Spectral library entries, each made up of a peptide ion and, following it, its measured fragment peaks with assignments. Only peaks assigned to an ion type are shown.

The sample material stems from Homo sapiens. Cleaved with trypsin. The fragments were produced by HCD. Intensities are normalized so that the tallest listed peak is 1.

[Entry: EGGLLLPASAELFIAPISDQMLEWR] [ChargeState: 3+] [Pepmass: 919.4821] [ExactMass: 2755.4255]
120.08=0.44 immonium F
159.09=0.05 immonium W
169.10=0.08 PA internal
175.12=0.17 y1
183.15=0.22 LP-CO internal
199.18=0.06 LL-CO internal
201.12=0.08 IS internal
211.14=0.10 LP internal
215.14=0.08 EL-CO internal
227.18=0.05 LL internal
228.13=0.09 GGL internal
233.16=0.06 LF-CO internal
243.13=0.08 EL internal
244.09=0.09 b3
261.16=0.06 LF internal
329.18=0.11 a4
339.17=0.14 b4-H2O
341.22=0.07 GGLL internal
357.18=0.14 b4
361.20=0.23 y2
442.27=0.09 a5
452.25=0.18 b5-H2O
456.21=0.21 PASAE internal
470.26=0.19 b5
490.24=0.14 y3
555.35=0.12 a6
565.34=0.07 b6-H2O
569.29=0.23 PASAEL internal
583.35=0.17 b6
603.33=0.08 y4
637.81=0.19 y10²⁺
716.36=0.19 y5-H2O
734.36=0.09 y5
845.39=0.06 y6-NH3
862.43=0.22 y6
977.45=0.13 y7
1038.55=0.15 b11
1064.48=0.38 y8
1151.63=0.13 b12
1177.58=0.09 y9
1274.62=1.00 y10
1298.70=0.11 b13
1345.66=0.30 y11
1458.74=0.10 y12
1605.83=0.06 y13
P(correct): 0.99